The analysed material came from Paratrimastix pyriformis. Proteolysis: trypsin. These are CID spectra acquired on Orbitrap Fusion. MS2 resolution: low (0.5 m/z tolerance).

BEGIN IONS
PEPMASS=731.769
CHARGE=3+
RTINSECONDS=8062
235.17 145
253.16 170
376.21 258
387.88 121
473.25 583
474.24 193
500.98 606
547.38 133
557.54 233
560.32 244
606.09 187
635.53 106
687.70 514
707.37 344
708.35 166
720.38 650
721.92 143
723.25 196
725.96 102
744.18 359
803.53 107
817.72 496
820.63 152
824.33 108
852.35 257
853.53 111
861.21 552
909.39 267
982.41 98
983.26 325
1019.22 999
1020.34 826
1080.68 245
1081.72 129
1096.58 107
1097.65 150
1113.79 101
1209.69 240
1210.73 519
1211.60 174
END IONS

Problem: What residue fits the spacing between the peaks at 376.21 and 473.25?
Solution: Taking the difference yields 97.04, in agreement with proline (P), residue mass 97.05.

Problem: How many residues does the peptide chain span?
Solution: Peptide length = 15 residues.

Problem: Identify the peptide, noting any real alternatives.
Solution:
* [+229.1629]-FGLARPEIPYLFSPK[+229.1629], probability 99%

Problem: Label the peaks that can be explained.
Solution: 376.21 = y1; 387.88 = b5^2; 473.25 = y2; 474.24 = y2 13C; 500.98 = b7^2; 547.38 = b3; 557.54 = b8^2; 560.32 = y3; 606.09 = b9^2; 687.70 = b10^2; 707.37 = y4; 708.35 = y4 13C; 725.96 = p-18^3; 744.18 = b11^2; 803.53 = y5-17; 817.72 = b12^2; 824.33 = y12^2; 861.21 = b13^2; 909.39 = b14^2 or y14^2; 1080.68 = y7; 1081.72 = y7 13C; 1096.58 = b8-17; 1210.73 = b9; 1211.60 = b9 13C

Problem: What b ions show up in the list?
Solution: b3, b5, b7, b8, b9, b10, b11, b12 and b13.

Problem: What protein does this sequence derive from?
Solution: Histidine kinase (PAPYR_3615, A0ABQ8UM18), residues 725 to 739.